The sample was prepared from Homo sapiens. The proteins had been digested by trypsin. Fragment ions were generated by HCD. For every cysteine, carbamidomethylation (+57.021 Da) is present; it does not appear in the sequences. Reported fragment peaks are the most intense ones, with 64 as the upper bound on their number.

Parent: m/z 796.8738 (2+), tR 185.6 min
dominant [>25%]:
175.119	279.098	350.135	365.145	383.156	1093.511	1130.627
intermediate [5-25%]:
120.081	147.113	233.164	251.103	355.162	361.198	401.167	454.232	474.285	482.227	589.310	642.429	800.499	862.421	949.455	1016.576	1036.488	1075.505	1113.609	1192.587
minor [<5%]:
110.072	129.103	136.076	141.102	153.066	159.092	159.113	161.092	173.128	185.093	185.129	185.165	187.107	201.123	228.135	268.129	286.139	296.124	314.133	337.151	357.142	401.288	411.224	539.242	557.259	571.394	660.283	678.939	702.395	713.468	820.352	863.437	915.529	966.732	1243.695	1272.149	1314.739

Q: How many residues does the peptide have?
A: Residues: 14.

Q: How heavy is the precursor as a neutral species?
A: Using (m/z − 1.00728) × 2, the mass is 1591.733 Da.

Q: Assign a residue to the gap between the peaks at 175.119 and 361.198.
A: The spacing comes out at 186.079. That corresponds to tryptophan (W), residue mass 186.079.

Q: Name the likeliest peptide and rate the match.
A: (pyro)-QTTSVGSSCLDLWR, near certain, 99%

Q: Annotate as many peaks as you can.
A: 175.119 is y1, 361.198 is y2, 474.285 is y3, 589.310 is y4, 702.395 is y5, 862.421 is y6, 949.455 is y7, 1036.488 is y8, 1093.511 is y9, 1192.587 is y10, 314.133 is b3, 401.167 is b4, 557.259 is b6, 1075.505 is y9-H2O, 296.124 is b3-H2O, 383.156 is b4-H2O, 482.227 is b5-H2O, 539.242 is b6-H2O, 185.093 is a2, 286.139 is a3, 159.113 is SV-CO internal, 187.107 is SV internal, 159.092 is W immonium

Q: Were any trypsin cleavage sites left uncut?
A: Zero missed sites.